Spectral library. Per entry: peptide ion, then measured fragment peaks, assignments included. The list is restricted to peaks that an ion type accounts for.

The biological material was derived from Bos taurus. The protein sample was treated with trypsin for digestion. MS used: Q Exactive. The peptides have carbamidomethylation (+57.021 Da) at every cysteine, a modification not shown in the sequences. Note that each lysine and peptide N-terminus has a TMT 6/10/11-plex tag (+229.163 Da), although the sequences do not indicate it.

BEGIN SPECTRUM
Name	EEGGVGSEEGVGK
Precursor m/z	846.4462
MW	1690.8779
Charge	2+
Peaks
230.170: 100 [cleaved tag]; 331.218: 12 [a1]; 359.213: 28 [b1]; 376.275: 21 [y1];
433.298: 33 [y2]; 460.263: 8 [a2]; 488.257: 25 [b2]; 545.279: 10 [b3];
589.385: 22 [y4]; 602.298: 13 [b4]; 701.368: 19 [b5]; 718.429: 10 [y5];
758.385: 8 [b6]; 837.444: 18 [precursor-H2O^2+]; 934.501: 7 [y7]; 974.462: 8 [b8];
991.526: 18 [y8]; 1103.513: 12 [b9]; 1160.525: 10 [b10]; 1204.637: 16 [y11];
1259.602: 7 [b11]; 1333.663: 7 [y12]
END SPECTRUM
ID confidence: near certain, 99%

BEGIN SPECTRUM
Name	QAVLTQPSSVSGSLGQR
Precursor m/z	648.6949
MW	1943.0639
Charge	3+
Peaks
101.071: 26 [imm Q]; 157.097: 15 [int(PS-CO)]; 167.081: 12 [int(PS-H2O)]; 175.119: 46 [y1];
185.092: 15 [int(PS)]; 230.114: 11 [int(TQ)]; 230.170: 100 [cleaved tag]; 358.229: 22 [b1];
429.265: 57 [b2]; 500.339: 10 [a3]; 528.334: 88 [b3]; 617.337: 22 [y6];
641.418: 48 [b4]; 704.368: 49 [y7]; 724.455: 21 [b5-H2O]; 742.466: 20 [b5];
803.436: 13 [y8]; 870.525: 20 [b6]; 890.468: 21 [y9]; 977.500: 19 [y10];
1074.553: 48 [y11]
END SPECTRUM
ID confidence: near certain, 99%